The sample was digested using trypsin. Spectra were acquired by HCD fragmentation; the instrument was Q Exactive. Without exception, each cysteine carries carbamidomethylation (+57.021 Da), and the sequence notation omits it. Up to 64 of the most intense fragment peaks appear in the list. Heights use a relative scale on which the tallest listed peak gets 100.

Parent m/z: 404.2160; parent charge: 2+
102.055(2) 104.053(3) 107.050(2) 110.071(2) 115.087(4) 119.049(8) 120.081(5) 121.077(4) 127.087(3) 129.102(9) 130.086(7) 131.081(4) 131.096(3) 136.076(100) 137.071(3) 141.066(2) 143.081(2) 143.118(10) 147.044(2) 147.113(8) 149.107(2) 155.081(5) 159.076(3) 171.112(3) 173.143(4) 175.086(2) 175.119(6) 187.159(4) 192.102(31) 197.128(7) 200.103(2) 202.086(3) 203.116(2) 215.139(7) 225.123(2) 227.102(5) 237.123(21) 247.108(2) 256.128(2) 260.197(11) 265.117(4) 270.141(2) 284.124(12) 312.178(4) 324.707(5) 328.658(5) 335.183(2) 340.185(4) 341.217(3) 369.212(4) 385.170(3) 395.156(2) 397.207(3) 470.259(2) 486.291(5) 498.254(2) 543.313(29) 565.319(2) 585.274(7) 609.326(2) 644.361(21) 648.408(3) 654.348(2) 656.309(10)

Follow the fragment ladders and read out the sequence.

The precursor ion at m/z 404.2160 carries charge 2+, so its neutral mass is 806.417 Da.

The y-ion series, read from the C-terminus, with a start of 19.018 (water plus a proton):
y1 147.113: +128.095 = K
y2 260.197: +113.084 = L/I
y4 486.291: +226.094 = a gap (could be E + P, in either order)
y5 543.313: +57.022 = G
y6 644.361: +101.048 = T
Final y -> MH+: 163.06 = Y

So far the sequence reads YTG{226.094}LK, with masses in place of the unread parts. I and L are not distinguished.

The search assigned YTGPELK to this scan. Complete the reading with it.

The gap of 226.094 is PE, calculated 226.095.
Whole peptide: calculated 806.417 Da, measured 806.417.

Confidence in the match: 0.98
Labelled peaks: y1 = 147.11, y2 = 260.20, y4 = 486.29, y5 = 543.31, y6 = 644.36, b2 = 265.12, y1-H2O = 129.10, y1-NH3 = 130.09, b2-H2O = 247.11, a2 = 237.12, int. GP-CO = 127.09, int. TG-CO = 131.08, int. TG-H2O = 141.07, int. GP = 155.08, int. TG = 159.08, int. PE = 227.10, int. TGP = 256.13, int. GPE = 284.12, int. PEL = 340.19, int. TGPE = 385.17, int. GPEL = 397.21, imm. E = 102.06, imm. Y = 136.08